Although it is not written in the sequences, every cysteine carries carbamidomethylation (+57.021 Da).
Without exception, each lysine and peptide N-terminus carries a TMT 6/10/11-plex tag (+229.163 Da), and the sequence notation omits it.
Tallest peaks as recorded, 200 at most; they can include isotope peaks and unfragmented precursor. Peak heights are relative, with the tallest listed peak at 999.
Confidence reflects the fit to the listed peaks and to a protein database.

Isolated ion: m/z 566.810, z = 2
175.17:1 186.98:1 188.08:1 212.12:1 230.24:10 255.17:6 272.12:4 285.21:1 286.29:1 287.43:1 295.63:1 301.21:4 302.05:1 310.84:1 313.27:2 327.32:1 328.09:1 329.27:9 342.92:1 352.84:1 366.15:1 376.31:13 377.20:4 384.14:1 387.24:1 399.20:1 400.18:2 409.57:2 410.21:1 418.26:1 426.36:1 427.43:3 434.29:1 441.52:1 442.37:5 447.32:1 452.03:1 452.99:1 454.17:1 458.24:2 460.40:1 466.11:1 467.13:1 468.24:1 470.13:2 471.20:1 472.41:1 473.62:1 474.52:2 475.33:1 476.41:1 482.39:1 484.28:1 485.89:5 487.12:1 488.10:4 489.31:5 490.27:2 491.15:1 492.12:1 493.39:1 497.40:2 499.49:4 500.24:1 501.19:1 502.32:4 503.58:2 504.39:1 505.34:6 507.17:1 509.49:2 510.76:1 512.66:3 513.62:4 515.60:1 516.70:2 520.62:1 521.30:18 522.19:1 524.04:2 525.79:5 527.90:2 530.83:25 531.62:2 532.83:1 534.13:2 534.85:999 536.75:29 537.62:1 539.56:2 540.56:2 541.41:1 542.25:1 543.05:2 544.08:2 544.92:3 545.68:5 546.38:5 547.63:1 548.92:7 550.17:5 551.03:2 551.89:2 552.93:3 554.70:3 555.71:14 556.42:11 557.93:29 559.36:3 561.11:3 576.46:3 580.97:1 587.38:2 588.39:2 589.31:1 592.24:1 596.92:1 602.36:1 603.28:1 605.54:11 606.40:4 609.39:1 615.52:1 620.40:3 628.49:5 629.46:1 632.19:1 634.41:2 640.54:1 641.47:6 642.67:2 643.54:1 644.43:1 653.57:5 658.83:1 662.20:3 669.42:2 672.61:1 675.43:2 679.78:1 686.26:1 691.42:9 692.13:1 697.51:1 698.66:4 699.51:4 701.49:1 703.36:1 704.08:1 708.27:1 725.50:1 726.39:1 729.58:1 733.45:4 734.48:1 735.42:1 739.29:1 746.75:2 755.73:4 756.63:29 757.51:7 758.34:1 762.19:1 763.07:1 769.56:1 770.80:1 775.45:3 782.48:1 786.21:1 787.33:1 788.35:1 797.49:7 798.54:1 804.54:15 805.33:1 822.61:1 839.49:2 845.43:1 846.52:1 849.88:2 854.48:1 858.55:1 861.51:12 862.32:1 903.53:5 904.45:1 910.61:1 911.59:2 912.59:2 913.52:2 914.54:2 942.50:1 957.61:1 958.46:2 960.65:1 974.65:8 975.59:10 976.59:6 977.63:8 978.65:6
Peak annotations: 756.63 y6; 557.93 precursor-H2O++; 757.51 y6 iso1
Peptide call: M(ox)GWIQPR 90%
Modifications: oxidation on M1
Theoretical neutral mass: 1131.6062 Da
Matched intensity: 4%
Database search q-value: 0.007
Protein's organism: Homo sapiens
Precursor neutral mass: 1131.605 Da
Order not fixed by the main ion series: G2-R7

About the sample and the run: The sample derives from Homo sapiens. Digestion was done with trypsin. MS instrument: Orbitrap Fusion Lumos | fragmentation: CID. Fragment m/z values are accurate only to about 0.5.